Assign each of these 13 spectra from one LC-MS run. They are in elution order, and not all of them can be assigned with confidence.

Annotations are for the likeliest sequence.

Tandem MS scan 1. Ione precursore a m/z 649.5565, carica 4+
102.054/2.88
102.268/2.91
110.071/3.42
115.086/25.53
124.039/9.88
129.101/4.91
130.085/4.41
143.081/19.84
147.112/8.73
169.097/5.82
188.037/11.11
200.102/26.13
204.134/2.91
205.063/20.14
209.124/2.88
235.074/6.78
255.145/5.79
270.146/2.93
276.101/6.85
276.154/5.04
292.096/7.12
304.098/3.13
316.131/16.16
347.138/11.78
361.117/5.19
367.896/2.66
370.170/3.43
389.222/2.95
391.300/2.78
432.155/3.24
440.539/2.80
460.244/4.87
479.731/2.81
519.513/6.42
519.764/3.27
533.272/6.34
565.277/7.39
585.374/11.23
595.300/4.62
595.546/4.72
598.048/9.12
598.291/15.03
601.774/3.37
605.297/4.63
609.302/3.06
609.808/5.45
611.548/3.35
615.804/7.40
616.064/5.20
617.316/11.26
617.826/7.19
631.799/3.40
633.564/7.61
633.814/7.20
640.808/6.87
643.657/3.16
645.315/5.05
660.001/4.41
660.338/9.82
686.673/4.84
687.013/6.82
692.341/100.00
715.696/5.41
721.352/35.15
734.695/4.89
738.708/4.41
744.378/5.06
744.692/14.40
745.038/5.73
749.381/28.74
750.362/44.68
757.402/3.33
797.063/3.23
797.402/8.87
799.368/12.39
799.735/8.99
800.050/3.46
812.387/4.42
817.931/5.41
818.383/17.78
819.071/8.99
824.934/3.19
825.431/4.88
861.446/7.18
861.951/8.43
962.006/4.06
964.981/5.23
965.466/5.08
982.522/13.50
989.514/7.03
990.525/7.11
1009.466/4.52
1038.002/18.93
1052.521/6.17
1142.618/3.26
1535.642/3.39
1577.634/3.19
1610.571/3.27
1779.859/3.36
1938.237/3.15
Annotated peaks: 147.112 (y1 +K), 276.154 (y2 +E), 460.244 (y4 +PS), 1142.618 (y11), 749.381 (y14++ +PEE), 1038.002 (y20++), 692.341 (y20+++), 721.352 (y21+++ +S), 750.362 (y22+++ +S), 799.368 (y23+++ +M[+15.9949]), 818.383 (y24+++ +G), 631.799 (y25++++ +A), 143.081 (b2 +AA), 200.102 (b3 +G), 347.138 (b4 +M[+15.9949]), 129.101 (y1-H2O), 130.085 (y1-NH3), 370.170 (b5-CH4SO), 1009.466 (b21-NH3++), 115.086 (a2), 205.063 (internal GM[+15.9949]), 235.074 (internal M[+15.9949]S), 276.101 (internal AGM[+15.9949]), 292.096 (internal GM[+15.9949]S), 102.054 (immonium E), 110.071 (immonium H)
Possible identities:
  AAGM[+15.9949]SSPGAQSHPEELPRGASTPSEK (highly likely)

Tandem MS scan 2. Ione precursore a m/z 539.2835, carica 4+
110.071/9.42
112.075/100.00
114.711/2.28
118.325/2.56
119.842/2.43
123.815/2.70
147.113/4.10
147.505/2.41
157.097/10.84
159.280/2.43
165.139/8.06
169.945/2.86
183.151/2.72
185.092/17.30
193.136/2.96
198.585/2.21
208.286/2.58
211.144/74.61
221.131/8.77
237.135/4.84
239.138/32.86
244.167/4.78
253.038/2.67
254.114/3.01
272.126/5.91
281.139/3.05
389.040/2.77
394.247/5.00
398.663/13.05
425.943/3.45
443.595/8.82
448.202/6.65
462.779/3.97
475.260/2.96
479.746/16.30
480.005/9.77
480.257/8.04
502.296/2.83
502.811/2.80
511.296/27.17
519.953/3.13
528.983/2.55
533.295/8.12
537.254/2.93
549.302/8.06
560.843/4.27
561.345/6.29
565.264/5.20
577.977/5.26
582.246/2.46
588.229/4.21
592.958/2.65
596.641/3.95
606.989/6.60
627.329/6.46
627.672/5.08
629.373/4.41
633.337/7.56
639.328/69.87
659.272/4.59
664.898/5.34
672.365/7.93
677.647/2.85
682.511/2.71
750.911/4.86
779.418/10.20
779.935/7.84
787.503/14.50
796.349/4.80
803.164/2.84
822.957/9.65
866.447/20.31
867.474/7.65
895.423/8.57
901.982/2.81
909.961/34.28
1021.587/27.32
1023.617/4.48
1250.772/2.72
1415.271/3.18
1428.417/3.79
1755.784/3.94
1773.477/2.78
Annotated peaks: 147.113 (y1 +K), 394.247 (y7++), 462.779 (y8++ +H), 1021.587 (y9 +P), 511.296 (y9++), 560.843 (y10++ +V), 629.373 (y11++ +H), 664.898 (y12++ +A), 443.595 (y12+++), 750.911 (y14++ +GD), 779.418 (y15++ +G), 519.953 (y15+++), 866.447 (y17++ +SS), 577.977 (y17+++), 909.961 (y18++ +S), 606.989 (y18+++), 639.328 (y19+++ +P), 672.365 (y20+++ +V), 239.138 (b2 +[+42.0106]-PV), 502.296 (y9-H2O++), 221.131 (b2-H2O), 112.075 (a1), 211.144 (a2), 157.097 (internal PS-CO), 185.092 (internal PS), 237.135 (internal HV), 254.114 (internal PSS-H2O), 272.126 (internal PSS), 110.071 (immonium H)
Possible identities:
  [+42.0106]-PVPSSSGGDAHVPHGSQVIRK (almost certain)

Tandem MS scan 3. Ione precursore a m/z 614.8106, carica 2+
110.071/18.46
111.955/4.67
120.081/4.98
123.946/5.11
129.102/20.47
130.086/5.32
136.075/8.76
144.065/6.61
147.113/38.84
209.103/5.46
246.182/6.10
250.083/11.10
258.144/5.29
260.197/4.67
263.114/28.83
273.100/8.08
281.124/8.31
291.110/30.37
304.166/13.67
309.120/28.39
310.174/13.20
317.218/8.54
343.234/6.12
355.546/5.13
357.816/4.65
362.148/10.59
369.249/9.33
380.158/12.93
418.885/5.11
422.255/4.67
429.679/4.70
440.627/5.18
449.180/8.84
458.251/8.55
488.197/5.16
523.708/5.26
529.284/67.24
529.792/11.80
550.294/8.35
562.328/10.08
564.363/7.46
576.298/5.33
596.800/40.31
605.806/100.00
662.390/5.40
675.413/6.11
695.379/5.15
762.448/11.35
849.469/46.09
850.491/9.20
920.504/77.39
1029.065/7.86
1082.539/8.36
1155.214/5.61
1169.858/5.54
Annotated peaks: 147.113 (y1 +K), 260.197 (y2 +L), 317.218 (y3 +G), 562.328 (y6 +ASS), 675.413 (y7 +L), 849.469 (y9 +SS), 920.504 (y10 +A), 529.284 (y11++ +H), 309.120 (b2 +[+42.0106]-EH), 380.158 (b3 +A), 129.102 (y1-H2O), 130.086 (y1-NH3), 291.110 (b2-H2O), 362.148 (b3-H2O), 449.180 (b4-H2O), 144.065 (a1), 281.124 (a2), 605.806 (parent-H2O++), 209.103 (internal HA), 258.144 (internal SGL), 110.071 (immonium H)
Possible identities:
  [+42.0106]-EHASSLASSGLK (almost certain)

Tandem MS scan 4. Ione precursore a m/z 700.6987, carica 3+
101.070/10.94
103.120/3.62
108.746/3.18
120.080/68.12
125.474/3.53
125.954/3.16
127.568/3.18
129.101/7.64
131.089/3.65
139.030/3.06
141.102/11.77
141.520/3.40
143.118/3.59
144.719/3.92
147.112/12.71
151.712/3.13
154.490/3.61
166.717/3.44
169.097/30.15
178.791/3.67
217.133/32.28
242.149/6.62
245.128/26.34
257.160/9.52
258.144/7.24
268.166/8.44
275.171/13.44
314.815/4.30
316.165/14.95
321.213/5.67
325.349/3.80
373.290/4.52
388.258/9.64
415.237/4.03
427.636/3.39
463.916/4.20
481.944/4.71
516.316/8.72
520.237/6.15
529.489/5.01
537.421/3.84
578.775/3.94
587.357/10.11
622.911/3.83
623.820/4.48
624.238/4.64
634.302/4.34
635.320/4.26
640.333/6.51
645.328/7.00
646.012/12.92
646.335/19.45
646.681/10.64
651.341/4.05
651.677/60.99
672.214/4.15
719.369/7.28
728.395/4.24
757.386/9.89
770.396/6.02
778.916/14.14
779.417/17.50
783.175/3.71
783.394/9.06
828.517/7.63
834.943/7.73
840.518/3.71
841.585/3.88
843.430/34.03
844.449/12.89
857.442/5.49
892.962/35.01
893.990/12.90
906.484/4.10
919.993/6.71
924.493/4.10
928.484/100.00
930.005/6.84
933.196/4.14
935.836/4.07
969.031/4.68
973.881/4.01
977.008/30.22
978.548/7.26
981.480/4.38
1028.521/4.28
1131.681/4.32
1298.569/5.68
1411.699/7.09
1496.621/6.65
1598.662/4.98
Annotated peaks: 147.112 (y1 +K), 275.171 (y2 +Q), 388.258 (y3 +L), 516.316 (y4 +Q), 587.357 (y5 +A), 728.395 (y12++), 778.916 (y13++ +T), 843.430 (y14++ +E), 892.962 (y15++ +V), 928.484 (y16++ +A), 977.008 (y17++ +P), 651.677 (y17+++), 245.128 (b2 +FP), 316.165 (b3 +A), 415.237 (b4 +V), 645.328 (b6 +ET), 757.386 (b13++), 129.101 (y1-H2O), 257.160 (y2-H2O), 258.144 (y2-NH3), 770.396 (y13-NH3++), 217.133 (a2), 141.102 (internal PA-CO), 169.097 (internal PA), 242.149 (internal QL), 268.166 (internal PAV), 101.070 (immonium Q), 120.080 (immonium F), 779.417 (y13++ M+1)
Possible identities:
  FPAVETRNNN[+0.9840]QQLAQLQK (less likely)
  FPAVETRNN[+0.9840]NQQLAQLQK (less likely)
  FPAVETRN[+0.9840]NNQQLAQLQK (less likely)
  FPAVETRNNNQ[+0.9840]QLAQLQK (less likely)
Positional isomers that this scan does not fully resolve.

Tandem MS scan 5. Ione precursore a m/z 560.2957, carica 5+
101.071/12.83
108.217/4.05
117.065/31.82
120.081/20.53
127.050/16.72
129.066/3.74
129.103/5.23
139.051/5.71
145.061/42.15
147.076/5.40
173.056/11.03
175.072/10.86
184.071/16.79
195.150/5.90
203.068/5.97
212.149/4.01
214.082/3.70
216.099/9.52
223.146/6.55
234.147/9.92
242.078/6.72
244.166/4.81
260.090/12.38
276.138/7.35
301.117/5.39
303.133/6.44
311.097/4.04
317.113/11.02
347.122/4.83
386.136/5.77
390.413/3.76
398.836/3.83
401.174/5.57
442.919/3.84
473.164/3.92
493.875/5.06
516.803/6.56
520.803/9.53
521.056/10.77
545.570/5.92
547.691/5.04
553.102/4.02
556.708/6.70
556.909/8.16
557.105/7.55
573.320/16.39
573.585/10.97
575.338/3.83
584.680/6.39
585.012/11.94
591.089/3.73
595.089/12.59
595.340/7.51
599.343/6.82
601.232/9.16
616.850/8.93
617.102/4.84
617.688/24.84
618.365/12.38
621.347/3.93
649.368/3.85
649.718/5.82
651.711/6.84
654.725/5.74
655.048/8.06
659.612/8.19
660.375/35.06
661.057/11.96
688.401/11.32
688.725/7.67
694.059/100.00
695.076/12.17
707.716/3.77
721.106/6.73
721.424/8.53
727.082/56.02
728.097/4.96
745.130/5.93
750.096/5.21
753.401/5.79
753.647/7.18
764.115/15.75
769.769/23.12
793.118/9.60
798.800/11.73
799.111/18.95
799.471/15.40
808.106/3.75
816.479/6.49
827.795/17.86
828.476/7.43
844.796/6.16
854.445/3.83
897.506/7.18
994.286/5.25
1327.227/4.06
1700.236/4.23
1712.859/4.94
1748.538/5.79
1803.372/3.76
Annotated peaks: 234.147 (y2 +SK), 617.688 (y16+++), 660.375 (y17+++ +Q), 694.059 (y18+++ +T), 727.082 (y19+++ +V), 769.769 (y20+++ +Q), 827.795 (y22+++ +SS), 1327.227 (y24++ +GD), 145.061 (b2 +GS), 317.113 (b4 +GD), 129.103 (y1-H2O), 127.050 (b2-H2O), 184.071 (b3-H2O), 386.136 (b5-H2O), 473.164 (b6-H2O), 601.232 (b7-H2O), 117.065 (a2), 242.078 (internal SGD-H2O), 260.090 (internal SGD), 303.133 (internal SSQ), 347.122 (internal SGDS), 101.071 (immonium Q)
Possible identities:
  GSGDSSQVTQVSPQRIALRLRPDDSK (highly likely)

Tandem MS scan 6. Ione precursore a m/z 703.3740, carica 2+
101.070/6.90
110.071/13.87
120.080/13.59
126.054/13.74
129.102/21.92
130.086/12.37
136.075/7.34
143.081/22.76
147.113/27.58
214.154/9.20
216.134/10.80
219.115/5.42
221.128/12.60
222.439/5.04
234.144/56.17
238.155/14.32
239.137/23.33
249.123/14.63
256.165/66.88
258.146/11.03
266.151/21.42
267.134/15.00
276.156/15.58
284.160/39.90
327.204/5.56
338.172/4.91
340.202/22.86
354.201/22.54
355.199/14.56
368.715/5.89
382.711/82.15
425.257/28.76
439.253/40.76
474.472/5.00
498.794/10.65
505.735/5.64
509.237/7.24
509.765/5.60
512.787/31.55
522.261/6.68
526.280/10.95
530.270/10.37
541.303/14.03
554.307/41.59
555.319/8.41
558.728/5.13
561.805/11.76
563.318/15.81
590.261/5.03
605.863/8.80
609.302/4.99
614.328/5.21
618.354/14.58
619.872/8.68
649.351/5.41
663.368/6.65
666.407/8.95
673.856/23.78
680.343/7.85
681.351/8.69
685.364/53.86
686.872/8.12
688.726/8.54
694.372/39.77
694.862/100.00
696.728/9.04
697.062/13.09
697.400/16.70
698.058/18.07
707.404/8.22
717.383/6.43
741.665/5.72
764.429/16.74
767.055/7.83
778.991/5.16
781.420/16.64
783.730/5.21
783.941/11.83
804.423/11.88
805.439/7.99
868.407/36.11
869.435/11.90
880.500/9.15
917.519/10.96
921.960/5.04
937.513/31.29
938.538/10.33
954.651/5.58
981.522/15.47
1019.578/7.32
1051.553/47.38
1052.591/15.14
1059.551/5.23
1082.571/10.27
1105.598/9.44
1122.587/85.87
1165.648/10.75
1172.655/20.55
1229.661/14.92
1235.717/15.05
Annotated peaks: 147.113 (y1 +K), 234.144 (y2 +S), 781.420 (y6), 880.500 (y7 +V), 937.513 (y8 +G), 1051.553 (y9 +N), 526.280 (y9++), 1122.587 (y10 +A), 561.805 (y10++), 284.160 (b2 +[+42.0106]-QL), 355.199 (b3 +A), 530.270 (b9++), 129.102 (y1-H2O), 130.086 (y1-NH3), 216.134 (y2-H2O), 266.151 (b2-H2O), 267.134 (b2-NH3), 338.172 (b3-NH3), 509.237 (b5-NH3), 143.081 (a1), 256.165 (a2), 327.204 (a3), 694.372 (parent-H2O++), 694.862 (parent-NH3++), 101.070 (immonium Q), 136.075 (immonium Y)
Possible identities:
  [+42.0106]-QLANGVDRYISK (almost certain)

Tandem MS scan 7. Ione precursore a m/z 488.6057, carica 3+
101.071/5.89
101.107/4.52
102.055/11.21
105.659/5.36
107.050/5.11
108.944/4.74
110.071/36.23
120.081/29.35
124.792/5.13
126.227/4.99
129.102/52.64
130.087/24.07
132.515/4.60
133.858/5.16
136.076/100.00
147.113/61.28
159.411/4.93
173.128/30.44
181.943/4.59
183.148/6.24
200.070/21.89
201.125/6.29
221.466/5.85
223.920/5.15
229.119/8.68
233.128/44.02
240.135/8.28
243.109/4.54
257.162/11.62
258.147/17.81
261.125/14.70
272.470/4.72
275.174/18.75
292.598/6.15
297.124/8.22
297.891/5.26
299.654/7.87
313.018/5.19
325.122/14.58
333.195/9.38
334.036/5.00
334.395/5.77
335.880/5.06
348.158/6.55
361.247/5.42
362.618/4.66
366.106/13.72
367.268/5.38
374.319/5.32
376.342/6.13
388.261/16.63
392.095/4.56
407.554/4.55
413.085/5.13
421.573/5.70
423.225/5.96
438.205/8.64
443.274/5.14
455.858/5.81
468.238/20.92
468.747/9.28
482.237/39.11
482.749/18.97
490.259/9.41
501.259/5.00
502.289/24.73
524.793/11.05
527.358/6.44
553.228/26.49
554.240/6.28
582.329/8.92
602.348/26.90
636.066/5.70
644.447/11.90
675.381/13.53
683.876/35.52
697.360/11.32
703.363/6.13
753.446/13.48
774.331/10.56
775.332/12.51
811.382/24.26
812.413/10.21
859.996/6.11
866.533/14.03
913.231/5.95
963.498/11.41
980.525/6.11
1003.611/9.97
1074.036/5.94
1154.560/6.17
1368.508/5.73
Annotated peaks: 147.113 (y1 +K), 275.174 (y2 +Q), 388.261 (y3 +I), 502.289 (y8++), 602.348 (y10++ +SL), 683.876 (y11++ +Y), 261.125 (b2 +PY), 348.158 (b3 +S), 299.654 (b5++ +LH), 482.237 (b8++ +LDH), 129.102 (y1-H2O), 130.087 (y1-NH3), 257.162 (y2-H2O), 258.147 (y2-NH3), 243.109 (b2-H2O), 233.128 (a2), 101.071 (immonium Q), 101.107 (immonium K), 110.071 (immonium H), 136.076 (immonium Y)
Possible identities:
  PYSLHLDHIIQK (almost certain)

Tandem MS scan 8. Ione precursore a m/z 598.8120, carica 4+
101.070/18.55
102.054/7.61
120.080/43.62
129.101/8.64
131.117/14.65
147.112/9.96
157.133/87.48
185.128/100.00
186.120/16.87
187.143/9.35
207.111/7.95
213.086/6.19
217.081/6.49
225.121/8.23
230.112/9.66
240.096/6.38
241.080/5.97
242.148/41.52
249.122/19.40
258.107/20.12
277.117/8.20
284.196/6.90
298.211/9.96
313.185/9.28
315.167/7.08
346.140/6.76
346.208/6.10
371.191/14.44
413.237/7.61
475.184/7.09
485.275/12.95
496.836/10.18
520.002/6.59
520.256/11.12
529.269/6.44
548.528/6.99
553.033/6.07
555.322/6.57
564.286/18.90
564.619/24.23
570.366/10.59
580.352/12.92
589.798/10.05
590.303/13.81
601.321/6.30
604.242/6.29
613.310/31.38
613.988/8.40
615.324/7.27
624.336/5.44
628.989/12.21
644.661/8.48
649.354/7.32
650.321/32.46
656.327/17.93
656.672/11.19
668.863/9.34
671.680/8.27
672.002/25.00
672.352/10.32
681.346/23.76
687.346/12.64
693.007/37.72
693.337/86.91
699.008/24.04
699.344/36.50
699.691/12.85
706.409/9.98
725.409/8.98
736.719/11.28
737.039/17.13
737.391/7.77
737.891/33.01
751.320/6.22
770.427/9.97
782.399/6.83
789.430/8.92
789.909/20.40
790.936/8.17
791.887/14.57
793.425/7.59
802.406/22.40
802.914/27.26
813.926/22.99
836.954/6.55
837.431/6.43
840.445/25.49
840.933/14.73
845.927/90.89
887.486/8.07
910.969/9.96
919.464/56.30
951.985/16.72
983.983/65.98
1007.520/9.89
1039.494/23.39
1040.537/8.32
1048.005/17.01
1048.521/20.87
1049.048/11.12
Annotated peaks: 147.112 (y1 +K), 346.208 (y3 +AQ), 624.336 (y10++), 681.346 (y11++ +N), 737.891 (y12++ +L), 802.406 (y13++ +E), 845.927 (y14++ +S), 564.286 (y14+++), 919.464 (y15++ +F), 613.310 (y15+++), 983.983 (y16++ +E), 656.327 (y16+++), 1048.005 (y17++ +Q), 699.008 (y17+++), 736.719 (y18+++ +L), 185.128 (b2 +LA), 298.211 (b3 +L), 555.322 (b5 +QE), 129.101 (y1-H2O), 485.275 (y4-NH3), 615.324 (y10-H2O++), 649.354 (y11-CH4SO++), 672.352 (y11-H2O++), 813.926 (y14-CH4SO++), 837.431 (y14-NH3++), 951.985 (y16-CH4SO++), 1039.494 (y17-NH3++), 157.133 (a2), 217.081 (internal SE), 230.112 (internal QE-CO), 240.096 (internal QE-H2O), 242.148 (internal LQ), 249.122 (internal EF-CO), 258.107 (internal QE), 277.117 (internal EF), 313.185 (internal ALQ), 371.191 (internal LQE), 101.070 (immonium Q), 102.054 (immonium E), 120.080 (immonium F), 564.619 (y14+++ M+1), 699.344 (y17+++ M+1), 802.914 (y13++ M+1)
Possible identities:
  LALQEFSELNERM[+15.9949]AELRAQK (almost certain)

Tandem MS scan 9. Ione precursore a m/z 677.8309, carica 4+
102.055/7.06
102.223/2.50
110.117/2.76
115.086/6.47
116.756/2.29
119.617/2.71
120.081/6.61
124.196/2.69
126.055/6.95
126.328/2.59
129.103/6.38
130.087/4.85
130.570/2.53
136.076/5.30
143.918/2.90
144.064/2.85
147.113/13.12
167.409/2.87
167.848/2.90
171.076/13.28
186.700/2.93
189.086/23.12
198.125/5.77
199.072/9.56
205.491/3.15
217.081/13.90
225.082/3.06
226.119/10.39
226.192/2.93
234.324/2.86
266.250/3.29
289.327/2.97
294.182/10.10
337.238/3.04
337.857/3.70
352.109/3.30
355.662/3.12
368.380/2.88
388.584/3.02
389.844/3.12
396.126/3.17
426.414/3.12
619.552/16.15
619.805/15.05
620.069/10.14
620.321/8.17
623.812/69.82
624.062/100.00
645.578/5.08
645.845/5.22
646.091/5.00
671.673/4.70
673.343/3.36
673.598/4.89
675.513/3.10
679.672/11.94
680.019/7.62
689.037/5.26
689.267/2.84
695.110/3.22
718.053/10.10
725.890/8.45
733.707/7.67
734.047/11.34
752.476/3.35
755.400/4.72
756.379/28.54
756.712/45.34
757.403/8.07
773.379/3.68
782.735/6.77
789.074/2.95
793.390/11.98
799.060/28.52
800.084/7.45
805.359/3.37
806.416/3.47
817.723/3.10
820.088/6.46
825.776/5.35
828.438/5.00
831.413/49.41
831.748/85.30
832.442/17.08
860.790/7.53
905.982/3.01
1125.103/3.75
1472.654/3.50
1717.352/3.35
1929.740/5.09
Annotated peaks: 147.113 (y1 +K), 294.182 (y2 +F), 689.037 (y17+++), 756.379 (y19+++ +DS), 799.060 (y20+++ +Q), 831.413 (y21+++ +P), 623.812 (y21++++), 217.081 (b2 +ES), 129.103 (y1-H2O), 130.087 (y1-NH3), 199.072 (b2-H2O), 102.055 (a1), 189.086 (a2), 120.081 (immonium F), 136.076 (immonium Y), 624.062 (y21++++ M+1), 756.712 (y19+++ M+1), 831.748 (y21+++ M+1)
Possible identities:
  ESPQDSAITRDINRTFPAHDYFK (highly likely)

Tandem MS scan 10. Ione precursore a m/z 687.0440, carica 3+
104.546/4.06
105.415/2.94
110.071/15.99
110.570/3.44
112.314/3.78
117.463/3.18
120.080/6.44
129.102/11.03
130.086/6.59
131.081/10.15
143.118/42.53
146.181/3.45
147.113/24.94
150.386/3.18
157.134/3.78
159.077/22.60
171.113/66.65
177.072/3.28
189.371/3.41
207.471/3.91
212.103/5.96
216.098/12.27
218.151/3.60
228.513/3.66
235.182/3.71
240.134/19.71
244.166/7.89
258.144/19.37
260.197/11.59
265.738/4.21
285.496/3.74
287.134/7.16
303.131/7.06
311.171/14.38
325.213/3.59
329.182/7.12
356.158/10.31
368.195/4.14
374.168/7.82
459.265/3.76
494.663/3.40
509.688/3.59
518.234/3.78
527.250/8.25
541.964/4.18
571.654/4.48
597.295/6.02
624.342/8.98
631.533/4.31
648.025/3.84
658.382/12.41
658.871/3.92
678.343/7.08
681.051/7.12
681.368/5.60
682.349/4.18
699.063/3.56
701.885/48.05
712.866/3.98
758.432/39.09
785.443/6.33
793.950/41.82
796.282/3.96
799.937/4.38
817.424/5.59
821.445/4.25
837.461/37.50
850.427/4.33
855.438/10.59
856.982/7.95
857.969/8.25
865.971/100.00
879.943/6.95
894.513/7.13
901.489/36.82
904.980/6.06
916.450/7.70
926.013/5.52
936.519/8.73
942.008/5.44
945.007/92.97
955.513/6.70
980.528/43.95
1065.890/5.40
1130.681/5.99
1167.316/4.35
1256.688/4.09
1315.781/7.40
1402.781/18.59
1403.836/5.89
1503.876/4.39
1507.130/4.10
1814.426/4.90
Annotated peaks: 147.113 (y1 +K), 260.197 (y2 +L), 658.382 (y12++), 1402.781 (y13 +S), 701.885 (y13++), 758.432 (y14++ +I), 793.950 (y15++ +A), 837.461 (y16++ +S), 865.971 (y17++ +G), 901.489 (y18++ +A), 945.007 (y19++ +S), 980.528 (y20++ +A), 171.113 (b2 +VA), 258.144 (b3 +S), 329.182 (b4 +A), 129.102 (y1-H2O), 130.086 (y1-NH3), 785.443 (y15-NH3++), 856.982 (y17-H2O++), 240.134 (b3-H2O), 311.171 (b4-H2O), 368.195 (b5-H2O), 143.118 (a2), 681.051 (parent-H2O+++), 681.368 (parent-NH3+++), 131.081 (internal AS-CO), 159.077 (internal AS), 216.098 (internal SQ), 287.134 (internal ASAG), 303.131 (internal SAGS)
Possible identities:
  VASAGSAISNASGERLSQLLK (almost certain)

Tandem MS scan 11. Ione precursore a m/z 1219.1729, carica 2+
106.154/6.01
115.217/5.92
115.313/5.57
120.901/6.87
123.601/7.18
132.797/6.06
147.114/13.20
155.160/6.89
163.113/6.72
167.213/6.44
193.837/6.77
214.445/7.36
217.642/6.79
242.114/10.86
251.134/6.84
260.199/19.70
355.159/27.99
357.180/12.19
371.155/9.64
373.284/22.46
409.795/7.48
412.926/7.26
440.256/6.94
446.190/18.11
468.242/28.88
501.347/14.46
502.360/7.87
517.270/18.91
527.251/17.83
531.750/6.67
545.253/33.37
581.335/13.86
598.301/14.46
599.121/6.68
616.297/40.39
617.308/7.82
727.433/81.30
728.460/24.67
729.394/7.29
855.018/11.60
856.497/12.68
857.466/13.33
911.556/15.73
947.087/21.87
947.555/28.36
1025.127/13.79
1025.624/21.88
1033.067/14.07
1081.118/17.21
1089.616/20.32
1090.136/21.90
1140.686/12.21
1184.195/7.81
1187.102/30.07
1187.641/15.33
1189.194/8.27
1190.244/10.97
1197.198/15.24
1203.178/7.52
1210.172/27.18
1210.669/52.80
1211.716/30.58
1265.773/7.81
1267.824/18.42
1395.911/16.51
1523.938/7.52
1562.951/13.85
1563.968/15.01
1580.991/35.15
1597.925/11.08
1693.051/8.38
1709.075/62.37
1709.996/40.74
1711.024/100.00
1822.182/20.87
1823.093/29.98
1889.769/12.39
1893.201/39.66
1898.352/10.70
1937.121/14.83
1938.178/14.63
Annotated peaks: 147.114 (y1 +K), 260.199 (y2 +I), 373.284 (y3 +L), 501.347 (y4 +Q), 727.433 (y6 +PE), 1089.616 (y20++), 446.190 (b5), 545.253 (b6 +V), 616.297 (b7 +A), 729.394 (b8 +I), 1081.118 (y20-NH3++), 242.114 (b3-H2O), 371.155 (b4-H2O), 527.251 (b6-H2O), 1210.172 (parent-H2O++), 1210.669 (parent-NH3++), 357.180 (internal EGVA), 581.335 (internal PEQLI)
Possible identities:
  ASTEGVAIQGQQGTRLLPEQLIK (highly likely)

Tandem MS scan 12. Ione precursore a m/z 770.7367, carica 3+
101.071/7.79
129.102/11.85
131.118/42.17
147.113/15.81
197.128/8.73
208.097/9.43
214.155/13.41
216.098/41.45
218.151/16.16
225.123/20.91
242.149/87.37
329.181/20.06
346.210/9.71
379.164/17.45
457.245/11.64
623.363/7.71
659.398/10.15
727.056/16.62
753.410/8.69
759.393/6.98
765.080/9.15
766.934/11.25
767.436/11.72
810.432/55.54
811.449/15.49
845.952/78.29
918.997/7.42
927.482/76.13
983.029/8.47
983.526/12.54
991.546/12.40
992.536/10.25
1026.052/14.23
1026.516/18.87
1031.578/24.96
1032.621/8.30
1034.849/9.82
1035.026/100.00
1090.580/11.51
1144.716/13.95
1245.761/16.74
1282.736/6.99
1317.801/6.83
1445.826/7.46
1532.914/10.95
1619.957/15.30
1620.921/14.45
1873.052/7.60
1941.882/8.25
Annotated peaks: 147.113 (y1 +K), 218.151 (y2 +A), 1031.578 (y9), 623.363 (y11++ +TI), 810.432 (y15++), 845.952 (y16++ +A), 927.482 (y17++ +Y), 1035.026 (y19++ +SQ), 242.149 (b2 +LQ), 329.181 (b3 +S), 129.102 (y1-H2O), 1026.516 (y19-NH3++), 225.123 (b2-NH3), 214.155 (a2), 216.098 (internal QS), 101.071 (immonium Q)
Possible identities:
  LQSQYASSEATISQLRSELAK (highly likely)

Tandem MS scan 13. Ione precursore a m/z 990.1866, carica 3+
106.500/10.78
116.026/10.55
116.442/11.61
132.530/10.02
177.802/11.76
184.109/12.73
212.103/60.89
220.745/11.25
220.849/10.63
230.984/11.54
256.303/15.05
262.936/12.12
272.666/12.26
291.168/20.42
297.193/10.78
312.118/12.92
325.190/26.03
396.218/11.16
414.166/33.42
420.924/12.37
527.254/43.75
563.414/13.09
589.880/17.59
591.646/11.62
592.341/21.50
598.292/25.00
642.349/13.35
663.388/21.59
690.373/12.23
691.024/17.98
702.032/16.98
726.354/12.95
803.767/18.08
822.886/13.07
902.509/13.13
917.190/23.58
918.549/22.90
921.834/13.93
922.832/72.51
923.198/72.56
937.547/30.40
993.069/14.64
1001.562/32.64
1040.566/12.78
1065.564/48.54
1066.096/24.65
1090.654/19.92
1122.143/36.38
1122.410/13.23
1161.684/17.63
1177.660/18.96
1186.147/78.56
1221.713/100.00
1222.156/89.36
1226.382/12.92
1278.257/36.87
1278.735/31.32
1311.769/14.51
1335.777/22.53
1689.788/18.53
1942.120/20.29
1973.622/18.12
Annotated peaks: 291.168 (y3 +SGK), 592.341 (y6 +STI), 663.388 (y7 +A), 918.549 (y10 +GVV), 1161.684 (y13 +ATA), 1001.562 (y21++), 1065.564 (y22++ +Q), 1122.143 (y23++ +L), 1186.147 (y24++ +Q), 414.166 (b4), 527.254 (b5 +L), 598.292 (b6 +A), 726.354 (b7 +Q), 1177.660 (y24-NH3++)
Possible identities:
  DSPNLAQLQQASRGVNQATAGVVASTISGK (about even)

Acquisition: Taxonomy: Homo sapiens. Digestion enzyme: trypsin. Spectra were acquired by HCD fragmentation.